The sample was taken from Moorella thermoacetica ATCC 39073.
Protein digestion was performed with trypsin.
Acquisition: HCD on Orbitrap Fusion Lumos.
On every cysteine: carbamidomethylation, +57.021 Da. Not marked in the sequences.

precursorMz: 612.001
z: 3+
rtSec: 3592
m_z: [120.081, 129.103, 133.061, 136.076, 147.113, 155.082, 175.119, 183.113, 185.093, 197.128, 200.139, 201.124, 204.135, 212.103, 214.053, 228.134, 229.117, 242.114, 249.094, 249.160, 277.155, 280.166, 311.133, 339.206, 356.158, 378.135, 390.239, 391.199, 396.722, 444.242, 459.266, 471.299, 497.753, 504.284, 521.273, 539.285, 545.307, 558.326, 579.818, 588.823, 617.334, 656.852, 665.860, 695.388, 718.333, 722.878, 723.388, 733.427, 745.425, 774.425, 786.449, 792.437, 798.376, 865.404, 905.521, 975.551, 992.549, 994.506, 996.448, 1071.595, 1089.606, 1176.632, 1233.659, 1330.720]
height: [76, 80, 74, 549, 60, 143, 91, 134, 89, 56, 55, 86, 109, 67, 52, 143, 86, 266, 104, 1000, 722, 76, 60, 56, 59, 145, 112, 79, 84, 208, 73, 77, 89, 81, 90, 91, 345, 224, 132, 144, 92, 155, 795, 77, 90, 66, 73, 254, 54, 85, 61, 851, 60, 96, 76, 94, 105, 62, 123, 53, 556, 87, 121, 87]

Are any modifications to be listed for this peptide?
No, there is none to report.

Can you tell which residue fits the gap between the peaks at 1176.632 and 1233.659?
The gap comes to 57.027. The residue that fits is glycine (G), residue mass 57.021.

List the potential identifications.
{"LYLNPGSPSLPHSGPLGK": "99%"}

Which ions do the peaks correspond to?
y1 = 147.11; y2 = 204.14; y6 = 558.33; y7 = 695.39; y8 = 792.44; y8 2+ = 396.72; y9 = 905.52; y10 = 992.55; y11 = 1089.61; y11 2+ = 545.31; y12 = 1176.63; y12 2+ = 588.82; y13 = 1233.66; y13 2+ = 617.33; y14 = 1330.72; y14 2+ = 665.86; y15 2+ = 722.88; b2 = 277.16; b3 = 390.24; b4 = 504.28; y1-H2O = 129.10; y8-H2O = 774.43; y11-H2O = 1071.60; y12-H2O 2+ = 579.82; y14-H2O 2+ = 656.85; a2 = 249.16; internal-PG = 155.08; internal-SL-H2O = 183.11; internal-SP = 185.09; internal-LN-CO = 200.14; internal-SL = 201.12; internal-NP = 212.10; internal-LN = 228.13; internal-PGS = 242.11; internal-NPGS = 356.16; internal-YLN = 391.20; internal-PGSPSL = 539.29; imm. Y = 136.08

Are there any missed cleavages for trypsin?
Missed cleavages: none.

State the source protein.
Phosphoesterase (Moth_0919, Q2RK03), residues 140 to 157 (other genes whose proteins hold it: 1).

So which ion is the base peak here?
m/z 249.160: a2, the first 2 residues (LY), charge 1+, minus CO.

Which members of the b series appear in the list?
b2, b3 and b4.